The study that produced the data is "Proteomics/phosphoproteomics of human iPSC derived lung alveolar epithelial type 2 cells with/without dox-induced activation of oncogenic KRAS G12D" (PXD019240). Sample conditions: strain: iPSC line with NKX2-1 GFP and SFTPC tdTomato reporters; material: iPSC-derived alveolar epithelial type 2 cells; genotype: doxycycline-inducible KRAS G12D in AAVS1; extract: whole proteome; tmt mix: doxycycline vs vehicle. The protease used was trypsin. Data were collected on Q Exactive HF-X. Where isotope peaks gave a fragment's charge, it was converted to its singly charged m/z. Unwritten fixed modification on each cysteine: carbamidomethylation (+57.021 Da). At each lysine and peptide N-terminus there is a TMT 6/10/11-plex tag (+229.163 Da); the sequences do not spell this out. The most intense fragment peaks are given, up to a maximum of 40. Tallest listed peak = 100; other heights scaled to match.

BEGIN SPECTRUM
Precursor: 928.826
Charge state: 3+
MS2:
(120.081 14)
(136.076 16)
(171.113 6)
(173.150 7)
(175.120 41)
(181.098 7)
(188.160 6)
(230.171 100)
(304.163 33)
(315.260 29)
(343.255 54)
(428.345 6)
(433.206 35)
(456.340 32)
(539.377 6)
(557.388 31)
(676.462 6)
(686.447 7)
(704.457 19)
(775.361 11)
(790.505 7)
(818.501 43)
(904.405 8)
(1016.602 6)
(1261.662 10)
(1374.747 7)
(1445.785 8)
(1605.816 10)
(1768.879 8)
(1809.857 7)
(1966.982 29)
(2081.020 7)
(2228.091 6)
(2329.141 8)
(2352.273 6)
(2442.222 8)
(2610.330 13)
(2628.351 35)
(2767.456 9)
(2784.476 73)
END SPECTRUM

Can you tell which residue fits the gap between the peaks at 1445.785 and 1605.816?
Gap: 160.031 | Match: cysteine (C) with carbamidomethylation | Residue mass: 160.031

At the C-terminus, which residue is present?
R = arginine.

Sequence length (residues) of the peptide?
Length: 19 residues.

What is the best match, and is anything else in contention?
LLTFNPTYCALKELNDEER
Assignment confidence: very high
Runners-up: nothing close

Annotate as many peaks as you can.
imm F: 120.08
imm Y: 136.08
y1+: 175.12
intact tag: 230.17
y2+: 304.16
a1+: 315.26
b1+: 343.26
a2+: 428.35
y3+: 433.21
b2+: 456.34
b3-H2O+: 539.38
b3+: 557.39
a4+: 676.46
b4-H2O+: 686.45
b4+: 704.46
y6+: 775.36
a5+: 790.51
b5+: 818.50
y7+: 904.41
b7+: 1016.60
y8+: 1261.66
y9+: 1374.75
y10+: 1445.79
y11+: 1605.82
y12+: 1768.88
y14+: 1966.98
y15+: 2081.02
y16+: 2228.09
y17+: 2329.14
b16+: 2352.27
y18+: 2442.22
p+: 2784.48

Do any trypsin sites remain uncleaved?
Missed cleavages: 1; C-terminal to K12.

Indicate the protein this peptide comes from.
Ubiquitin conjugation factor E4 A (UBE4A, Q14139), residues 457 to 475.

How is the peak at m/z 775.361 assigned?
mz=775.361; ion=y6+; description=the last 6 residues (LNDEER), charge 1+